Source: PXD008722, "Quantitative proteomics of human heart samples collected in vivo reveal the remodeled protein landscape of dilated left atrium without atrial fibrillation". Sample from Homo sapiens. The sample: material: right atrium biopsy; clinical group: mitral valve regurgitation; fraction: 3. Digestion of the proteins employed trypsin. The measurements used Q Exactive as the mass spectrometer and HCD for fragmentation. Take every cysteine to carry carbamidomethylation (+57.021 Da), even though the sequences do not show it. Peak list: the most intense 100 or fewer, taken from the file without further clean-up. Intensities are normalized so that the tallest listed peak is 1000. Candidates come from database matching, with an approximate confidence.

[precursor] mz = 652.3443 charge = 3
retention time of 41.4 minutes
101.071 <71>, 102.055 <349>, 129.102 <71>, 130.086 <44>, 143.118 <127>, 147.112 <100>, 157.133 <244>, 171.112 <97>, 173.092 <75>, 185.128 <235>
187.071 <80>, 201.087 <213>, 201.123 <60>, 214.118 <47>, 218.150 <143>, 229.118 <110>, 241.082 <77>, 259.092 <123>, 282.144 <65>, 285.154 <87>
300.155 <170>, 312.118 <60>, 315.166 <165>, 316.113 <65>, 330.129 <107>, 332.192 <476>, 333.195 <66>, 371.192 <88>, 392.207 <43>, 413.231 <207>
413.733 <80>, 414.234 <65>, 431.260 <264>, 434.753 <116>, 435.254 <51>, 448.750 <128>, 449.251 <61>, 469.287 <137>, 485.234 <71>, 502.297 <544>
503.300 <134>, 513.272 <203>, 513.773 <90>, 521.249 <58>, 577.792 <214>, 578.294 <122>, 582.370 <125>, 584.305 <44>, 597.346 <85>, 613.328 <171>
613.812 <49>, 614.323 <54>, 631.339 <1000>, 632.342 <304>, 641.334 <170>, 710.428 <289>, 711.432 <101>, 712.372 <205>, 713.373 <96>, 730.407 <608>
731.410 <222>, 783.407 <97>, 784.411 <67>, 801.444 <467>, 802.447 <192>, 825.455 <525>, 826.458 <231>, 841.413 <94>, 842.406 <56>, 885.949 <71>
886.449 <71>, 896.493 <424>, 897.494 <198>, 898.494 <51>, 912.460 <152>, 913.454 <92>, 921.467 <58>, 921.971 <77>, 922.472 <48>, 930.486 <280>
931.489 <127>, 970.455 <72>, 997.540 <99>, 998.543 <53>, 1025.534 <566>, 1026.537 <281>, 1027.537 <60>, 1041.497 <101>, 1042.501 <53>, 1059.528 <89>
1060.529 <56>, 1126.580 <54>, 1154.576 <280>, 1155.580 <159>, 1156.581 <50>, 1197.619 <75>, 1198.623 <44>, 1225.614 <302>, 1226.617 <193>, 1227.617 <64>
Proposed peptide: LAQRLQDAEEAVEAVNAK
Match confidence: high, 99%
Mods: none | Elemental formula: C82H139N25O30 | Matched intensity: 89% | Backbone bonds with an ion: 16 of 17 | Protein match: Myosin-6 (MYH6, P13533) | Taxon: Homo sapiens | Precursor neutral mass: 1954.011 Da | Stretches of unproven order: Q3-R4
Identified fragments: 101.071 immonium Q, 102.055 immonium E, 129.102 y1-H2O+, 130.086 y1-NH3+, 143.118 int(AV-CO), 147.112 y1+, 157.133 a2+, 171.112 int(AV), 173.092 int(AE-CO), 185.128 b2+, 187.071 int(DA), 201.087 int(AE), 201.123 y2-NH3+, 214.118 int(VN), 218.150 y2+, 229.118 int(VE), 241.082 int(EE-H2O), 259.092 int(EE), 282.144 int(EAV-H2O), 285.154 int(AVN), 300.155 int(EAV), 312.118 int(AEE-H2O), 315.166 y3-NH3+, 316.113 int(DAE), 330.129 int(AEE), 332.192 y3+, 333.195 y3+ isotope, 371.192 int(AVEA), 413.231 b7++, 413.733 b7++ isotope, 414.234 b7++ 2nd isotope, 431.260 y4+, 448.750 b8++, 449.251 b8++ isotope, 469.287 b4+, 502.297 y5+, 503.300 y5+ isotope, 513.272 b9++, 513.773 b9++ isotope, 577.792 b10++, 578.294 b10++ isotope, 582.370 b5+, 613.328 y6-H2O+, 631.339 y6+, 632.342 y6+ isotope, 710.428 b6+, 711.432 b6+ isotope, 730.407 y7+, 731.410 y7+ isotope, 801.444 y8+, 802.447 y8+ isotope, 825.455 b7+, 826.458 b7+ isotope, 885.949 y16++, 886.449 y16++ isotope, 896.493 b8+, 897.494 b8+ isotope, 898.494 b8+ 2nd isotope, 912.460 y17-H2O++, 921.467 y17++, 921.971 y17++ isotope, 922.472 y17++ 2nd isotope, 930.486 y9+, 931.489 y9+ isotope, 997.540 a9+, 998.543 a9+ isotope, 1025.534 b9+, 1026.537 b9+ isotope, 1027.537 b9+ 2nd isotope, 1059.528 y10+, 1060.529 y10+ isotope, 1126.580 a10+, 1154.576 b10+, 1155.580 b10+ isotope, 1156.581 b10+ 2nd isotope, 1197.619 a11+, 1198.623 a11+ isotope, 1225.614 b11+, 1226.617 b11+ isotope, 1227.617 b11+ 2nd isotope